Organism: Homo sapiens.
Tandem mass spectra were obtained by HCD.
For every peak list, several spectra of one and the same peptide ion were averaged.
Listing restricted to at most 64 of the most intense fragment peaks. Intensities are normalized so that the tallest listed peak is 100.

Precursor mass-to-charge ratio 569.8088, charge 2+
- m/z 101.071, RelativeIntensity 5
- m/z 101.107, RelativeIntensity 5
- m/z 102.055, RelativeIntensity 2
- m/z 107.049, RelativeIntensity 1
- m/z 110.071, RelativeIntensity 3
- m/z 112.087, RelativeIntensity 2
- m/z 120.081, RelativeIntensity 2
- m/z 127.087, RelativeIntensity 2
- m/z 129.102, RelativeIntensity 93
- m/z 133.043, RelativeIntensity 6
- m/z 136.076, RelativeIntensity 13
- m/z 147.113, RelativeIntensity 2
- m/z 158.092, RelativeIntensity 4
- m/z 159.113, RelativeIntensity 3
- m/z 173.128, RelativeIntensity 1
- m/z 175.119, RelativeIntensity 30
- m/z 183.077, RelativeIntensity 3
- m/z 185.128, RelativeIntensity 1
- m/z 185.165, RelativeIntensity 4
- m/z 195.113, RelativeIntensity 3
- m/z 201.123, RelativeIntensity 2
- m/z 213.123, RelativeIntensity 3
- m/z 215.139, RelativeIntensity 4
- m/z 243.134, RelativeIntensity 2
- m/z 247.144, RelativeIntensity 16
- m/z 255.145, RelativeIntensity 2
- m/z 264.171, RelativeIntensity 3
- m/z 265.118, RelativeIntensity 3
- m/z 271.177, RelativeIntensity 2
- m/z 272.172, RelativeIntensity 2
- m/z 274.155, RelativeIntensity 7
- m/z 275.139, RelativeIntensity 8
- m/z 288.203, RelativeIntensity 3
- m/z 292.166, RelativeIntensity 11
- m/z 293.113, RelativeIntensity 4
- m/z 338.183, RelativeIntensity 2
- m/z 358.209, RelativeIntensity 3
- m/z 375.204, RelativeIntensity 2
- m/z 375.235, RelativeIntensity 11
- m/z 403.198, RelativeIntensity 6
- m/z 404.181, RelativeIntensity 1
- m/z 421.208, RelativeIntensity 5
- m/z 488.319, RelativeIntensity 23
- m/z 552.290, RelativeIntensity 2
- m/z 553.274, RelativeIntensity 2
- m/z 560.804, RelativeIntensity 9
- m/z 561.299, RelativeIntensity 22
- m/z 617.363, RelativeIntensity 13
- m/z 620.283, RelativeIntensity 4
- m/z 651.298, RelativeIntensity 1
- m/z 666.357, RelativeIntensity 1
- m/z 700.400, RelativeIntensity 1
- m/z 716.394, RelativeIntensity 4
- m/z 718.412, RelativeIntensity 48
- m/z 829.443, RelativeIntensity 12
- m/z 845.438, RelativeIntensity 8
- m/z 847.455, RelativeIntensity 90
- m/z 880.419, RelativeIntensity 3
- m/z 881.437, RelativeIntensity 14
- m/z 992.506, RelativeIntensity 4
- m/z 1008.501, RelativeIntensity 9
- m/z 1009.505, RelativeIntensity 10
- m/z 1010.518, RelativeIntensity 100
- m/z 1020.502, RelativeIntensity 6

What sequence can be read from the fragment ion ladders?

Precursor at m/z 569.8088 and 2+, hence neutral mass 1137.603 Da.

y ladder (C-terminus first), start = water + proton (19.018):
y1 175.119: +156.101 = R
y2 288.203: +113.084 = L/I
y3 375.235: +87.032 = S
y4 488.319: +113.084 = L/I
y5 617.363: +129.044 = E
y6 718.412: +101.049 = T
y7 847.455: +129.043 = E
y8 1010.518: +163.063 = Y
Last y ion to MH+: 128.09 = K

Series: b; read from: N-terminus; start: a proton (1.007):
b2 292.166: +291.159 = perhaps K + Y (order unknown)
b3 421.208: +129.042 = E
b5 651.298: +230.090 = perhaps E + T, or M + V (order unknown)

Calculated mass 1137.603 Da; matched peptide KYETELSLR. Caveat: nothing in these steps tells L from I.

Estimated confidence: high
Matched peaks: 1010.518: y8, 847.455: y7, 718.412: y6, 175.119: y1, 488.319: y4, 561.299: parent-NH3²⁺, 617.363: y5, 136.076: immonium Y, 829.443: y7-H2O, 292.166: b2, 375.235: y3, 560.804: parent-H2O²⁺, 275.139: b2-NH3, 274.155: b2-H2O, 403.198: b3-H2O, 101.107: a1, 421.208: b3, 158.092: y1-NH3, 215.139: int. EL-CO, 992.506: y8-H2O, 293.113: int. YE, 288.203: y2, 265.118: int. YE-CO, 264.171: a2, 358.209: y3-NH3, 271.177: y2-NH3, 112.087: immonium R-NH3, 243.134: int. EL, 201.123: int. LS, 102.055: immonium E, 173.128: int. LS-CO, 404.181: b3-NH3, 651.298: b5, 700.400: y6-H2O